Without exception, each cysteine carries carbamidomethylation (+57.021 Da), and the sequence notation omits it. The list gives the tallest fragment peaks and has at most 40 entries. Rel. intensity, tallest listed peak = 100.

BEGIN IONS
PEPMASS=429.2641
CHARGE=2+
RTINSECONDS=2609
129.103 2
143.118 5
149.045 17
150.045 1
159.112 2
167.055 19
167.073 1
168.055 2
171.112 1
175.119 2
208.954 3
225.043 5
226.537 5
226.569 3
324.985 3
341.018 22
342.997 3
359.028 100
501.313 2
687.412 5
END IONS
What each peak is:
175.119	y1 +R
501.313	y4 +NLV
687.412	y6 +SV
171.112	b2 +GL
143.118	a2
Best hit: GLSVNLVR [90%]
Modified residues: none; Molecular formula: C37H68N12O11; Precursor mass error: +0.7 ppm; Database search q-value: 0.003; Residues whose order the peaks leave open: G1-L2, S3-V4, N5-V7

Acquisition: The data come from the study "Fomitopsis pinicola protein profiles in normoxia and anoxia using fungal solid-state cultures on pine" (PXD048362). Taxonomy: Fomitopsis pinicola. The protein sample was treated with trypsin for digestion. Instrument = Orbitrap Exploris 480.